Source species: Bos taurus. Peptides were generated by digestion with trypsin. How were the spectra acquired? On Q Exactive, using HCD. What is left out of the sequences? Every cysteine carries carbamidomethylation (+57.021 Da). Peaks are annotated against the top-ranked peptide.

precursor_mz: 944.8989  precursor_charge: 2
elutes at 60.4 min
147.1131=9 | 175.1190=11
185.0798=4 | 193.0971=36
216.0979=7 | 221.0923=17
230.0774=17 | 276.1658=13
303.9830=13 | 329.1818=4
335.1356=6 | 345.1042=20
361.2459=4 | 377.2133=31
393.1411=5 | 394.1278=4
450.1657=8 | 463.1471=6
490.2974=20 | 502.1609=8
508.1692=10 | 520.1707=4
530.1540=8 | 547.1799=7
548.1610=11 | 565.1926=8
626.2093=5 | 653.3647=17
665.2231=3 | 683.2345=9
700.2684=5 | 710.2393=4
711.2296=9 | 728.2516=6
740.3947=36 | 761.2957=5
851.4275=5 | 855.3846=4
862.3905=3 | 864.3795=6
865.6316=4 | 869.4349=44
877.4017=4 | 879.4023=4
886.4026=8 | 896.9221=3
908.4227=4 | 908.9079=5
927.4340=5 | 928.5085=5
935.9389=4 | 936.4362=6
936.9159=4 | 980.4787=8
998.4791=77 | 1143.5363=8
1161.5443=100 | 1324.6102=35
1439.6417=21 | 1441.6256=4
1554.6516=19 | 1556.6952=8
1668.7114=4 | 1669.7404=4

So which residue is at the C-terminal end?
Arginine, symbol R.

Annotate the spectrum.
175.1190 [y1], 276.1658 [y2], 377.2133 [y3], 490.2974 [y4], 653.3647 [y5], 740.3947 [y6], 869.4349 [y7], 998.4791 [y8], 1161.5443 [y9], 1324.6102 [y10], 1439.6417 [y11], 1554.6516 [y12], 1668.7114 [y13], 221.0923 [b2], 335.1356 [b3], 450.1657 [b4], 565.1926 [b5], 728.2516 [b6], 851.4275 [y7-H2O], 980.4787 [y8-H2O], 1143.5363 [y9-H2O], 547.1799 [b5-H2O], 548.1610 [b5-NH3], 710.2393 [b6-H2O], 711.2296 [b6-NH3], 193.0971 [a2], 230.0774 [int. ND], 345.1042 [int. NDD], 393.1411 [int. YND], 394.1278 [int. DDY], 508.1692 [int. YNDD]

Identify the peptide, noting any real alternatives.
GYNDDYYEESYLTTR - firm

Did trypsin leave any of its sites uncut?
Missed cleavages: none.

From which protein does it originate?
EMD protein (EMD, Q3SX08), residues 90 to 104.

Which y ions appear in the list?
y1, y2, y3, y4, y5, y6, y7, y8, y9, y10, y11, y12 and y13.